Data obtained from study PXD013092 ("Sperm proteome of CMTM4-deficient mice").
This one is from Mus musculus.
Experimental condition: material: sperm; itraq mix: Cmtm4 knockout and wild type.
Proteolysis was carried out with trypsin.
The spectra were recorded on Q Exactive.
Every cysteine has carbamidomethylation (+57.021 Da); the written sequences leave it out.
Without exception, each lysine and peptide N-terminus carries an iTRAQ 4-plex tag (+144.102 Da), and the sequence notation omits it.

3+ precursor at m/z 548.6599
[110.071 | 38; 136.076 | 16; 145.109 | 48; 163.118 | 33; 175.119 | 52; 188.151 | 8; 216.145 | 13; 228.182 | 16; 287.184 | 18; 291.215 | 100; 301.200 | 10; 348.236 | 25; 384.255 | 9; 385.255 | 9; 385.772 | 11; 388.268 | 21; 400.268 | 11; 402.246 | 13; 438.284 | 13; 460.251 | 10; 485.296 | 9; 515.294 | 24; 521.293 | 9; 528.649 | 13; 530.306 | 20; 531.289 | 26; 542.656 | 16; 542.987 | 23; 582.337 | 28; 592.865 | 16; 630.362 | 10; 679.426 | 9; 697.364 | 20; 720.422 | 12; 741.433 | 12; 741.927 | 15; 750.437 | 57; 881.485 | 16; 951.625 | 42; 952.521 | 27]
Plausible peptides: {"TVDREELKPIR": "90%"}
Mods: only the fixed ones; Molecular formula: C66[13C]6H126N20[15N]2O21; Calculated monoisotopic mass: 1642.9610 Da; Error: -1.9 ppm; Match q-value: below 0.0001; Measured neutral mass: 1642.958 Da
Peak labels:
175.119  y1
385.255  y3
385.772  y5^2
592.865  y8^2
460.251  b3
630.362  b8^2
542.656  precursor-H2O^3
542.987  precursor-NH3^3
145.109  cleaved tag